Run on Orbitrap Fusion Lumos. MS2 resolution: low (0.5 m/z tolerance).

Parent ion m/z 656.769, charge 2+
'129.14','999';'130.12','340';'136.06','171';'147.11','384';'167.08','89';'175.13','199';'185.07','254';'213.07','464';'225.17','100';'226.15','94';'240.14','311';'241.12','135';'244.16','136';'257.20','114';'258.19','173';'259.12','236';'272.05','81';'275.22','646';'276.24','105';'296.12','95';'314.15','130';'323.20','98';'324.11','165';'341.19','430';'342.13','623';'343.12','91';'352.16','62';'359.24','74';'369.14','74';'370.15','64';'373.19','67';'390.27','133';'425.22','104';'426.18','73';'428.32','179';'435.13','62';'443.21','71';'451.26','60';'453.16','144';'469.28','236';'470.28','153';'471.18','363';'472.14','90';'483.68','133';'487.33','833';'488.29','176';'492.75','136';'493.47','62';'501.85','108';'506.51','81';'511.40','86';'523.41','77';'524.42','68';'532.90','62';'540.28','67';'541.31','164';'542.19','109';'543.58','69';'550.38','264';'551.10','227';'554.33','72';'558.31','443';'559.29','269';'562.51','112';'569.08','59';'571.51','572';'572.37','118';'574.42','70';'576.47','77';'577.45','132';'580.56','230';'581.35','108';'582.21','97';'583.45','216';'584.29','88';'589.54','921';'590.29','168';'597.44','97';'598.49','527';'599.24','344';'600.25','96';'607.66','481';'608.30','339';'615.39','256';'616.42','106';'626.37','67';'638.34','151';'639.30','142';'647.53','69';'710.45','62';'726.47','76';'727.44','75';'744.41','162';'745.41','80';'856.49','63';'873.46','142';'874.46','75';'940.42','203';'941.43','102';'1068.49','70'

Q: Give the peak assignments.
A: 147.11 is y1, 275.22 is y2, 390.27 is y3, 487.33 is y4, 615.39 is y5, 744.41 is y6, 569.08 is b4, 129.14 is y1-H2O, 257.20 is y2-H2O, 258.19 is y2-NH3, 469.28 is y4-H2O, 726.47 is y6-H2O, 471.18 is b4-H3PO4, 551.10 is b4-H2O, 940.42 is b8-H3PO4, 1068.49 is b9-H3PO4, 607.66 is p-H3PO4++, 472.14 is b4-H3PO4 isotope, 488.29 is y4 isotope, 616.42 is y5 isotope, 745.41 is y6 isotope, 941.43 is b8-H3PO4 isotope

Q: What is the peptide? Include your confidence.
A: (+42.01)-S(+79.97)DEDEKPDKK (prob. 95%) or (+42.01)-S(+79.97)DDEEKPDKK (prob. 5%)
The order of two neighbouring residues is in doubt.